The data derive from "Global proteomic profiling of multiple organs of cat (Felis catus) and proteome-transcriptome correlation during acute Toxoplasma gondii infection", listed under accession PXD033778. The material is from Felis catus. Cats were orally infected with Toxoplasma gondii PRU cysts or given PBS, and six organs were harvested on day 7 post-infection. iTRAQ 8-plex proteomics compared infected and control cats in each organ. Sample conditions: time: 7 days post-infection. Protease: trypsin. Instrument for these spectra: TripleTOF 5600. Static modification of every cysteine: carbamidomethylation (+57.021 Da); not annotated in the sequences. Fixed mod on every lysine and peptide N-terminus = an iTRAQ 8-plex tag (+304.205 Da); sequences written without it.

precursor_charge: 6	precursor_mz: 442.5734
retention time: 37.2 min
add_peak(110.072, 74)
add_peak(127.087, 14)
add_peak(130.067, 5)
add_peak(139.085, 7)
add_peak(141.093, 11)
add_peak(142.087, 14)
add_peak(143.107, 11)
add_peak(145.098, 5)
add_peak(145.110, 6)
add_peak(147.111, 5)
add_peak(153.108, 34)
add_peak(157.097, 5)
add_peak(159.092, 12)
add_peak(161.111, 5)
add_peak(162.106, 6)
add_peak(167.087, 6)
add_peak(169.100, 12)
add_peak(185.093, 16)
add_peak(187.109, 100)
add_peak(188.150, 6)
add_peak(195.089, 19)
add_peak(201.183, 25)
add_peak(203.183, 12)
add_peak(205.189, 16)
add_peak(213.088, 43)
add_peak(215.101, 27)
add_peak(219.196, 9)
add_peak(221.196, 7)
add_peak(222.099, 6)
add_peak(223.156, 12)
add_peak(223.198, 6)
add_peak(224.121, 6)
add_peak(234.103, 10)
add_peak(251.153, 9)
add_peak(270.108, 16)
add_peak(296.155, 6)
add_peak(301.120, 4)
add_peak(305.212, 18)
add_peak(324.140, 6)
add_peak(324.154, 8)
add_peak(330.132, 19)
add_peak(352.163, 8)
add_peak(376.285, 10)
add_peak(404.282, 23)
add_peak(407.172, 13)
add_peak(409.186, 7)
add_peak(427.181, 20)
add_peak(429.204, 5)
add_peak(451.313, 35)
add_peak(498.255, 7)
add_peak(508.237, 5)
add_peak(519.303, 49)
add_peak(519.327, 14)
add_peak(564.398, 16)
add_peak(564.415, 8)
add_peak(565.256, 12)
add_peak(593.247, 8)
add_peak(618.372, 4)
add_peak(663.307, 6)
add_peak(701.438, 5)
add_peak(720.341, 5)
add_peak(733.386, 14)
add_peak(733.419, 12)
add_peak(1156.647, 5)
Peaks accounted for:
110.072 → imm. H
159.092 → imm. W
270.108 → int(GPD)
305.212 → intact tag
376.285 → a_1
404.282 → b_1
427.181 → int(DVPD)
451.313 → y_1
519.303 → b_2
564.398 → y_2
618.372 → b_3
663.307 → int(PDVDVH)
733.386 → b_4
1156.647 → y_7
Peptide matches:
1. VDVDVPDVDVHGPDWHLK (prob. 90%)
Modifications: only the fixed ones
Formula: C106[13C]14H184N30[15N]2O35
Calculated mass: 2649.4012 Da
Error: -1.7 ppm
Share of listed intensity explained: 33%
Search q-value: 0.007
From protein: AHNAK nucleoprotein (AHNAK, A0ABI8ARF9)
Organism: Felis catus
Residues the ladder does not order: V5-H11, G12-H16